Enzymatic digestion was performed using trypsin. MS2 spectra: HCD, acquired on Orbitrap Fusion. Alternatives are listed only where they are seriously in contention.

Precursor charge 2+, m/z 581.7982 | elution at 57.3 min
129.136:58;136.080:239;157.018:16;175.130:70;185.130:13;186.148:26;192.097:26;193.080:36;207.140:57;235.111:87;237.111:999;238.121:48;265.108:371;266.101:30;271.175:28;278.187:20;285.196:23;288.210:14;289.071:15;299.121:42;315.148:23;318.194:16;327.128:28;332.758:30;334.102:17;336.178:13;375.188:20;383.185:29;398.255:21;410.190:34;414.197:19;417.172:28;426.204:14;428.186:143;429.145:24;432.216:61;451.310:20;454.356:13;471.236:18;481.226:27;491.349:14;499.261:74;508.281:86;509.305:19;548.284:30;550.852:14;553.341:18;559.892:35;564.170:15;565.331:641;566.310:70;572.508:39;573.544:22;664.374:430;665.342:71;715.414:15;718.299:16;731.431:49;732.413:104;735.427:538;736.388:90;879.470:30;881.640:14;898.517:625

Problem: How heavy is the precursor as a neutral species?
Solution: In daltons, 1161.582, from (m/z − 1.00728) × 2.

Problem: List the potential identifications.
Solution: TYYAVGGYLR
Est. probability: 0.99

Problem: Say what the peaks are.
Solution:
- y2, 288.210
- y4, 508.281
- y5, 565.331
- y6, 664.374
- y7, 735.427
- y8, 898.517
- b2, 265.108
- b3, 428.186
- y2-NH3, 271.175
- y5-NH3, 548.284
- b3-H2O, 410.190
- b4-H2O, 481.226
- imm Y, 136.080

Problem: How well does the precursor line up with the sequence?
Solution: 0.0 ppm, based on a calculated m/z of 581.7982.